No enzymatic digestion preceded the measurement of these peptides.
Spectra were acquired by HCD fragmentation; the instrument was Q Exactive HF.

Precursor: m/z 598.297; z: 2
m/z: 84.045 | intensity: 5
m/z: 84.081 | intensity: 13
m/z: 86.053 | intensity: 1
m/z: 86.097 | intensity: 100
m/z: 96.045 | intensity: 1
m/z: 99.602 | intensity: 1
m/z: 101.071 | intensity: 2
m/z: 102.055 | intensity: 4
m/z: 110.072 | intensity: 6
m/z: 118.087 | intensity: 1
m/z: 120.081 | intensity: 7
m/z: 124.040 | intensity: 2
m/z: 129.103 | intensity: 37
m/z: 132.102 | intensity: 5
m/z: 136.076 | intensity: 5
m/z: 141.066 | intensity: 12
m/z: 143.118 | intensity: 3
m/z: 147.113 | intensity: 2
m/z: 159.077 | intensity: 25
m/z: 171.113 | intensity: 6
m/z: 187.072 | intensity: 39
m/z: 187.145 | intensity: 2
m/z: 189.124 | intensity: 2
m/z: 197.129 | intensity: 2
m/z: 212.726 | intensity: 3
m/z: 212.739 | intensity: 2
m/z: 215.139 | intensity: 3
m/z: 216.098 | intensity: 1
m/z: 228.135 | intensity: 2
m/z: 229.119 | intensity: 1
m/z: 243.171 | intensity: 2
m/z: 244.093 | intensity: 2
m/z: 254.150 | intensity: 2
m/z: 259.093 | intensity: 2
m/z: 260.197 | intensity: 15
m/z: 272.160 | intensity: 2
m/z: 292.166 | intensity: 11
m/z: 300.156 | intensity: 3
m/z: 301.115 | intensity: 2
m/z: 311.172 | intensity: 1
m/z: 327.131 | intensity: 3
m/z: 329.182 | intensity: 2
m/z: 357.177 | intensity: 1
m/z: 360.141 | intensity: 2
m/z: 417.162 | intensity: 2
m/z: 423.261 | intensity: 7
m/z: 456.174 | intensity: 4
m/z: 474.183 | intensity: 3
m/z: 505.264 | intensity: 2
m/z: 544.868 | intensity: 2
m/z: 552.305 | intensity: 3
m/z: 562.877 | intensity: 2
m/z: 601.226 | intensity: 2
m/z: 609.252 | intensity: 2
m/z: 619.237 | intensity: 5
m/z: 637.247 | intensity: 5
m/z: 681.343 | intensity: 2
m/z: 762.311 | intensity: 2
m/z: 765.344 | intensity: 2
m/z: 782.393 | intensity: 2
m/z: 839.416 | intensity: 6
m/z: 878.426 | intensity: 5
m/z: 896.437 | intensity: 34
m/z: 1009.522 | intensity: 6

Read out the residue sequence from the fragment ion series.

The precursor ion at m/z 598.297 carries charge 2+, so its neutral mass is 1194.579 Da.

y ions read from the C-terminal end; the starting point is water plus a proton (19.018):
y1 132.102: +113.084 = L/I
y2 260.197: +128.095 = K
y3 423.261: +163.064 = Y
y4 552.305: +129.044 = E
y5 681.343: +129.038 = E
y6 782.393: +101.050 = T
y7 839.416: +57.023 = G
y8 896.437: +57.021 = G
y9 1009.522: +113.085 = L/I
Between the last y ion and the whole peptide (MH+): 186.06 = a gap that may be W, or A + D, or E + G (this step gives no order)

b ions read from the N-terminal end; the starting point is a proton (1.007):
b? 187.072: +186.065 = a gap that may be W, or A + D, or E + G (this step gives no order)
b? 300.156: +113.084 = L/I
b? 357.177: +57.021 = G

Together the steps give <gap 186.065>LGGTEEYKL, with each open stretch written as its mass. Mass does not tell L from I, so L stands for either.

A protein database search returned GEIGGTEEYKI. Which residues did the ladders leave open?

186.065 = GE (calculated 186.064)
Its calculated mass is 1194.577 Da, and the precursor gives 1194.579.

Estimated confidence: confident, 99%
Interpreted peaks: 84.045 [E-H2O immonium]; 84.081 [K-NH3 immonium]; 86.097 [L/I immonium]; 102.055 [E immonium]; 132.102 [y1]; 136.076 [Y immonium]; 143.118 [internal IG-CO]; 159.077 [a2]; 171.113 [internal IG]; 187.072 [b2]; 216.098 [internal GGT]; 228.135 [internal IGG]; 243.171 [y2-NH3]; 259.093 [internal EE]; 260.197 [y2]; 272.160 [a3]; 292.166 [internal YK]; 300.156 [b3]; 329.182 [a4]; 357.177 [b4]; 360.141 [internal TEE]; 417.162 [internal GTEE]; 423.261 [y3]; 505.264 [y9++]; 552.305 [y4]; 681.343 [y5]; 782.393 [y6]; 839.416 [y7]; 878.426 [y8-H2O]; 896.437 [y8]; 1009.522 [y9]